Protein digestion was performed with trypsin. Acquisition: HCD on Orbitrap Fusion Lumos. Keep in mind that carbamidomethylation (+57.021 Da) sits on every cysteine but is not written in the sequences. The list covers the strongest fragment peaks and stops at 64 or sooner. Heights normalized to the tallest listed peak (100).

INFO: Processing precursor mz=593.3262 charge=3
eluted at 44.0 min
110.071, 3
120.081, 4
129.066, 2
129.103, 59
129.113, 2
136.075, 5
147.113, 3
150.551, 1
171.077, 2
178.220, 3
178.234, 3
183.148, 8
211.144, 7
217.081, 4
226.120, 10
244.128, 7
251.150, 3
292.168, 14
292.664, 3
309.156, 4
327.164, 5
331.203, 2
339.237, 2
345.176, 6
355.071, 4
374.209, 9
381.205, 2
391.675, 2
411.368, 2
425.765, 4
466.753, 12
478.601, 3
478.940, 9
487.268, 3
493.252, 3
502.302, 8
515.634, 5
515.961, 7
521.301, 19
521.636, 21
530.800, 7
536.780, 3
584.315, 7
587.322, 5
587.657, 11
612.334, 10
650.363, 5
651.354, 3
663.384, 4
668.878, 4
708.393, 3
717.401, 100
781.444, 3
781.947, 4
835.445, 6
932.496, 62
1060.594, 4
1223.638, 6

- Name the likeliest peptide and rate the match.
  TDKPIYKPGQTVQFR 99%

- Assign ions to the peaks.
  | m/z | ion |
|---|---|
| 717.401 | y12^2+ |
| 932.496 | y8 |
| 521.636 | y13^3+ iso1 |
| 521.301 | y13^3+ |
| 292.168 | int(YK) |
| 466.753 | y8^2+ |
| 587.657 | prec-17^3+ |
| 612.334 | y10^2+ |
| 374.209 | int(PIY) |
| 502.302 | int(KPIY) |
| 183.148 | int(PI-28) |
| 211.144 | int(PI) |
| 530.800 | y9^2+ |
| 244.128 | int(DK) |
| 835.445 | y7 |
| 345.176 | b3 |
| 650.363 | y5 |
| 327.164 | b3-18 |
| 587.322 | prec-18^3+ |
| 136.075 | immonium Y |
| 781.947 | y13^2+ iso1 |
| 217.081 | b2 |
| 1060.594 | y9 |
| 668.878 | y11^2+ |
| 120.081 | immonium F |
| 478.601 | y12^3+ |
| 708.393 | y12-18^2+ |
| 781.444 | y13^2+ |
| 381.205 | y6-17^2+ |
| 129.113 | immonium R |